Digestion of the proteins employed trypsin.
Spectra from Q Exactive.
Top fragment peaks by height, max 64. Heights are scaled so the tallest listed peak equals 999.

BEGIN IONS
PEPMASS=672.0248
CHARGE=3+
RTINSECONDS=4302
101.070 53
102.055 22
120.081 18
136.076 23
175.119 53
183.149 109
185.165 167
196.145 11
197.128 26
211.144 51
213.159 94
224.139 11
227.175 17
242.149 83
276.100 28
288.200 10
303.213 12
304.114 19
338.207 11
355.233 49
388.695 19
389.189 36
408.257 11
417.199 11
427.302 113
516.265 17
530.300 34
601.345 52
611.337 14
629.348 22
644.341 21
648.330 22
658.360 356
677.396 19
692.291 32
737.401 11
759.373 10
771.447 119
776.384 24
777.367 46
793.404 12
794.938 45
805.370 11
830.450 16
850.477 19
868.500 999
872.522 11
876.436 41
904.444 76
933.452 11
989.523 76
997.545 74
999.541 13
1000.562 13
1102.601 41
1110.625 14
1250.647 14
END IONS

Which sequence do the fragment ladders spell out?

The precursor, m/z 672.0248 with charge state 3+, has neutral mass 2013.053 Da.

Reading from the C-terminal end, the y series starts at water plus a proton (19.018):
y1 175.119: +156.101 = R
y2 288.200: +113.081 = L/I
y4 530.300: +242.100 = possibly N + Q (order not shown)
y5 601.345: +71.045 = A
y6 658.360: +57.015 = G
y7 771.447: +113.087 = L/I
y8 868.500: +97.053 = P
y9 997.545: +129.045 = E
y10 1110.625: +113.080 = L/I
MH+ - last y ion: 903.43 = a gap that this step does not resolve

b series, N-terminal end first, starting from the mass of a proton (1.007):
b2 213.159: +212.152 = possibly L/I + V (order not shown)
b? 516.265: +303.106 = a gap that this step does not resolve
b? 629.348: +113.083 = L/I
b? 776.384: +147.036 = M(+15.99)
b? 904.444: +128.060 = Q

The steps fix <gap 212.152><gap 303.106>LM[Oxidation]QLEPLGA<gap 242.100>LR, where a mass stands for residues that they leave open. L = Leu or Ile.

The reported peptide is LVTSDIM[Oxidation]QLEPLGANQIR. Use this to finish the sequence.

LV weighs 212.152, for the gap of 212.152.
TSD weighs 303.107, for the gap of 303.106.
NQ weighs 242.102, for the gap of 242.100.
The peptide's calculated mass is 2013.056 Da.

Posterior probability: 0.99
Explained peaks:
175.119 y1
288.200 y2
530.300 y4
601.345 y5
658.360 y6
771.447 y7
868.500 y8
997.545 y9
1110.625 y10
213.159 b2
516.265 b5
629.348 b6
776.384 b7
904.444 b8
611.337 b6-18
185.165 a2
183.149 int PL-28
211.144 int PL
242.149 int QL
276.100 int M[Oxidation]Q
304.114 int TSD
417.199 int TSDI
101.070 immonium Q
102.055 immonium E